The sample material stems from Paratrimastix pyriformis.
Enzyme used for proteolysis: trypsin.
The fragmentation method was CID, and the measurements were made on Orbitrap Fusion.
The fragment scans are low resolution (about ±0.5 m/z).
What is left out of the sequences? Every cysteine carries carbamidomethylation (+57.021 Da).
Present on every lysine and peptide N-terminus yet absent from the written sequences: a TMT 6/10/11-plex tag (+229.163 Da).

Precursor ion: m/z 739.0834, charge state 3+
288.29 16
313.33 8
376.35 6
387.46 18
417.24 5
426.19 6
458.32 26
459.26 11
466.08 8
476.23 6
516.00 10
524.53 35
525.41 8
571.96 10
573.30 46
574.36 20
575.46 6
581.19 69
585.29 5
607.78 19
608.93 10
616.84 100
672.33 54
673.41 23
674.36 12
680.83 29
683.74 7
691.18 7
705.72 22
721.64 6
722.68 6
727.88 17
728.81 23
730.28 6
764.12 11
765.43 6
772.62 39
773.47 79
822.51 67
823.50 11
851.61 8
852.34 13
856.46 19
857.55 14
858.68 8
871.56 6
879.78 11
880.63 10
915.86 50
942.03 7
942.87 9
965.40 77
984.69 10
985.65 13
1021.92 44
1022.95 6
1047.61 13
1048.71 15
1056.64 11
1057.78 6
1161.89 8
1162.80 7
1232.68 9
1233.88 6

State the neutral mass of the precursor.
2214.228 Da = 3 × (m/z − 1.00728).

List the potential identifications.
M[Oxidation]VSSNSPVLAQLAVDAVLR 99%

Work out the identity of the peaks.
- 288.29: y2
- 387.46: y3
- 458.32: y4
- 476.23: b2
- 524.53: b8 2+
- 571.96: b9-H2O 2+
- 573.30: y5
- 574.36: y5 iso1
- 581.19: b9 2+
- 672.33: y6
- 673.41: y6 iso1
- 680.83: b11 2+
- 727.88: b12-H2O 2+
- 772.62: b13 2+
- 851.61: b6
- 856.46: y8
- 879.78: b15 2+
- 984.69: y9
- 1047.61: b8

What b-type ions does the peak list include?
b2, b6, b8, b9, b11, b13 and b15.

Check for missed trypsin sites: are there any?
Missed cleavages: none.

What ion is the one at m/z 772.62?
The ion at m/z 772.62 is b13 2+, corresponding to the first 13 residues (MVSSNSPVLAQLA), charge 2+.

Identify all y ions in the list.
y2, y3, y4, y5, y6, y8 and y9.